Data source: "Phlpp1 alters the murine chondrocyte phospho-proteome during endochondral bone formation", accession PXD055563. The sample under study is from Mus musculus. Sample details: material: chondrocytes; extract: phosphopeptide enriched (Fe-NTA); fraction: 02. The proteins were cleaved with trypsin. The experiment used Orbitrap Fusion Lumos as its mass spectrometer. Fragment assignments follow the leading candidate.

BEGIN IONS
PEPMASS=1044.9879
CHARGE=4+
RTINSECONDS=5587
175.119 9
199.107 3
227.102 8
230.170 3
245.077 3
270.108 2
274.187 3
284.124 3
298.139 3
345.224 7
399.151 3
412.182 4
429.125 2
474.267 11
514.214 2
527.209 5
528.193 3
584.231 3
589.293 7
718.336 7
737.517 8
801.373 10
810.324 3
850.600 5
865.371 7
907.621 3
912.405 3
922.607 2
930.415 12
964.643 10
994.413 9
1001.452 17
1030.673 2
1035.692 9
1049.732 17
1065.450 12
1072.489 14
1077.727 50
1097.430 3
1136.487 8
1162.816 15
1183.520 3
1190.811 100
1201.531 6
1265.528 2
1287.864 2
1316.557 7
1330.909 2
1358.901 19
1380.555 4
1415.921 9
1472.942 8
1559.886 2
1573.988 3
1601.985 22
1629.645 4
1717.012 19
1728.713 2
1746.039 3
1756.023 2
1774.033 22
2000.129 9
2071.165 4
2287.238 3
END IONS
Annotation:
mz,ion
175.119,y1 +R
274.187,y2 +V
345.224,y3 +A
474.267,y4 +E
589.293,y5 +D
718.336,y6 +E
865.371,y7 +M[Oxidation]
994.413,y8 +E
1065.450,y9 +A
1136.487,y10 +A
1265.528,y11 +E
1380.555,y12 +D
737.517,b1 +[TMTpro]-K[TMTpro]
850.600,b2 +L
907.621,b3 +G
964.643,b4 +G
1077.727,b5 +L
1190.811,b6 +L
1287.864,b7 +P
1358.901,b8 +A
1415.921,b9 +G
1472.942,b10 +G
1601.985,b11 +E
1717.012,b12 +N[Deamidated]
1774.033,b13 +G
2000.129,b15 +PE
2071.165,b16 +A
801.373,y7-CH4SO
930.415,y8-CH4SO
1001.452,y9-CH4SO
1072.489,y10-CH4SO
1201.531,y11-CH4SO
1316.557,y12-CH4SO
1756.023,b13-H2O
1049.732,a5
1162.816,a6
1330.909,a8
1573.988,a11
1746.039,a13
199.107,int. PE-CO
227.102,int. PE
245.077,int. EN[Deamidated]
270.108,int. N[Deamidated]GP
284.124,int. GPE
298.139,int. PEA
399.151,int. EN[Deamidated]GP
412.182,int. PAGGE
527.209,int. PAGGEN[Deamidated]
Interpretation: [TMTpro]-K[TMTpro]LGGLLPAGGEN[Deamidated]GPEAT[Phospho]DVSDEDEAAEM[Oxidation]EDEAVR (0.90)
Mods: a TMTpro tag on the N-terminus, a TMTpro tag on K1, deamidation on N12, phosphorylation on T17 and oxidation on M28; Intensity explained: 91%; Cleavages seen: 27 of 33; Protein: 1-phosphatidylinositol 4,5-bisphosphate phosphodiesterase delta-1 (Plcd1, Q8R3B1); Residues: 441-474; Species: Mus musculus; Observed mass: 4175.922 Da; Residues whose order the peaks leave open: P14-E15, T17-E22